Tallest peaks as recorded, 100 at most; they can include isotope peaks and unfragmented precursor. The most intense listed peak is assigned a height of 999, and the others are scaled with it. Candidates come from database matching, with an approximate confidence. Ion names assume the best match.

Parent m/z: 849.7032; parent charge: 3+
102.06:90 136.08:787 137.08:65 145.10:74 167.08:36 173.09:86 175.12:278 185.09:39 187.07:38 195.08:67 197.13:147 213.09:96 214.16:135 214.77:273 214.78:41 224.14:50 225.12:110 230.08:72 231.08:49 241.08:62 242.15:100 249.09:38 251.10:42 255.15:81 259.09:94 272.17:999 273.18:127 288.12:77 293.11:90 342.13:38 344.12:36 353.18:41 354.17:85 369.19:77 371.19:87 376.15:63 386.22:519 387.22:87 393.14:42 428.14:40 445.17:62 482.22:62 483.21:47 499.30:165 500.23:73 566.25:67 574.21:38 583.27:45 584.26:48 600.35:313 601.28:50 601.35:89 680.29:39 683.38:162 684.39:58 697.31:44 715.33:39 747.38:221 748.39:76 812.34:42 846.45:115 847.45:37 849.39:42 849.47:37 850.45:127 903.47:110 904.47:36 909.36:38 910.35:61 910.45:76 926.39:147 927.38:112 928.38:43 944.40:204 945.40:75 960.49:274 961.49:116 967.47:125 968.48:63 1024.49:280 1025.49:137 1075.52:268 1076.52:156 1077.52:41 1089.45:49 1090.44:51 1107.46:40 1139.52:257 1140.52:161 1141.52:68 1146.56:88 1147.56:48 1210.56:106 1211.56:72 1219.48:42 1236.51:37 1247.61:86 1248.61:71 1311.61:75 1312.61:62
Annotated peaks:
ion	m/z
y_1 +R	175.12
y_2 +P	272.17
y_3 +N	386.22
y_4 +L	499.30
y_5 +T	600.35
y_6 +M[Oxidation]	747.38
y_7 +Y	910.45
y_8 +G	967.47
y_9 +G	1024.49
y_10 +D	1139.52
y_11 +A	1210.56
y_12 +T	1311.61
b_2 +QL	242.15
b_3 +E	371.19
b_4 +E	500.23
b_5 +T	601.28
b_6 +N	715.33
b_8 +ND	944.40
b_9 +Y	1107.46
b_10 +E	1236.51
y_2-NH3	255.15
y_3-NH3	369.19
y_6-CH4SO	683.38
y_7-CH4SO	846.45
y_8-CH4SO	903.47
y_9-CH4SO	960.49
y_10-CH4SO	1075.52
y_11-CH4SO	1146.56
y_12-CH4SO	1247.61
b_2-H2O	224.14
b_2-NH3	225.12
b_3-H2O	353.18
b_3-NH3	354.17
b_4-H2O	482.22
b_4-NH3	483.21
b_5-H2O	583.27
b_5-NH3	584.26
b_6-H2O	697.31
b_7-NH3	812.34
b_8-H2O	926.39
b_8-NH3	927.38
b_9-H2O	1089.45
b_9-NH3	1090.44
b_10-NH3	1219.48
a_2	214.16
internal TA-CO	145.10
internal TA	173.09
internal AD	187.07
internal ND	230.08
internal M[Oxidation]T-H2O	231.08
internal EE-H2O	241.08
internal M[Oxidation]T	249.09
internal EE	259.09
internal TAD	288.12
internal YE	293.11
internal NND	344.12
internal NDY	393.14
internal TNND	445.17
Imm-E	102.06
Imm-Y	136.08
Imm-Y 13C	137.08
y_2 13C	273.18
y_3 13C	387.22
y_5 13C	601.35
y_6-CH4SO 13C	684.39
y_6 13C	748.39
y_7-CH4SO 13C	847.45
y_8-CH4SO 13C	904.47
b_8-NH3 13C	928.38
b_8 13C	945.40
y_9-CH4SO 13C	961.49
y_8 13C	968.48
y_9 13C	1025.49
y_10-CH4SO 13C	1076.52
y_10-CH4SO 13C2	1077.52
y_10 13C	1140.52
y_10 13C2	1141.52
y_11-CH4SO 13C	1147.56
y_11 13C	1211.56
y_12-CH4SO 13C	1248.61
y_12 13C	1312.61
Likeliest peptide: QLEETNNDYETADGGYM[Oxidation]TLNPR - 99%
Intensity explained: 88% | Bond coverage: 19 of 21 | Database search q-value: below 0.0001 | Source protein: Low affinity immunoglobulin gamma Fc region receptor II-a (FCGR2A, P12318) | Position in protein: 273-294 | Species: Homo sapiens | Precursor neutral mass: 2546.088 Da | Stretches of unproven order: Q1-L2, N7-D8

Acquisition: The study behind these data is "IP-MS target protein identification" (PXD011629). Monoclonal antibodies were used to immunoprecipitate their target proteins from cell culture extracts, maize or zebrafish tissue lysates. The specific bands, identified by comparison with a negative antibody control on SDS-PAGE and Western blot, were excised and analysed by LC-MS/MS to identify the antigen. Recorded for this sample: material: SDS-PAGE gel band of immunoprecipitate; treatment: immunoprecipitation with monoclonal antibody; extract: antibody pull-down, in-gel digest. Protease used: trypsin. Fragmentation | HCD.